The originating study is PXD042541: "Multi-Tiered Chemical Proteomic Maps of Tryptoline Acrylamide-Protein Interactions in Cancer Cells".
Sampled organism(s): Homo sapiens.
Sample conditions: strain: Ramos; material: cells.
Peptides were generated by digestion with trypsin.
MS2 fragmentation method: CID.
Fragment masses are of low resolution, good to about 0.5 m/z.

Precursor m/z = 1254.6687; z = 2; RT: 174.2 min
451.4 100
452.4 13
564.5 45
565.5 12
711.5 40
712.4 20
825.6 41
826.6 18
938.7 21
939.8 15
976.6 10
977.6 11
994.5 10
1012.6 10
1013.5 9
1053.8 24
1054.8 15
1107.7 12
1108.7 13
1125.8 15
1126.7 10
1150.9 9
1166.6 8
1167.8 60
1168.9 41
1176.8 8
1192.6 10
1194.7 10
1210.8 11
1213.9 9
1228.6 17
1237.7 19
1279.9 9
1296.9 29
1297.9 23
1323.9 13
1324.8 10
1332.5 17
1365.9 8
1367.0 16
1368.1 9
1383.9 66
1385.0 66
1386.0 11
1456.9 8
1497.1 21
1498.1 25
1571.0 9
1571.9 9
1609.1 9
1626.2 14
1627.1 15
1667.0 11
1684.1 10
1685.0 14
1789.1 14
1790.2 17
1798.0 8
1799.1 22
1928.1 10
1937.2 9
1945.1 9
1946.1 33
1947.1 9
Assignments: 451.4 -> y1; 564.5 -> y2; 711.5 -> y3; 825.6 -> y4; 938.7 -> y5; 1053.8 -> y6; 1167.8 -> y7; 1296.9 -> y8; 1383.9 -> y9; 1497.1 -> y10; 1789.1 -> y12; 1012.6 -> b9; 1125.8 -> b10; 1684.1 -> b15; 1798.0 -> b16; 1945.1 -> b17; 1150.9 -> y7-NH3; 1279.9 -> y8-NH3; 1365.9 -> y9-H2O; 994.5 -> b9-H2O; 1107.7 -> b10-H2O; 1194.7 -> b11-H2O; 1667.0 -> b15-NH3; 1928.1 -> b17-NH3; 452.4 -> y1+i; 565.5 -> y2+i; 712.4 -> y3+i; 826.6 -> y4+i; 939.8 -> y5+i; 1054.8 -> y6+i; 1126.7 -> b10+i; 1168.9 -> y7+i; 1297.9 -> y8+i; 1385.0 -> y9+i; 1790.2 -> y12+i
Proposed peptide: STAISLFYELSENDLNFIK[TMTpro]
Match confidence: very high
Calculated monoisotopic mass: 2507.3120 Da | Precursor error: +4.3 ppm | Matched intensity: 69% | Bond coverage: 11 of 18 | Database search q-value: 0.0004 | Source protein: Elongation factor 2 (EEF2, P13639) | Organism: Homo sapiens | Precursor neutral mass: 2507.323 Da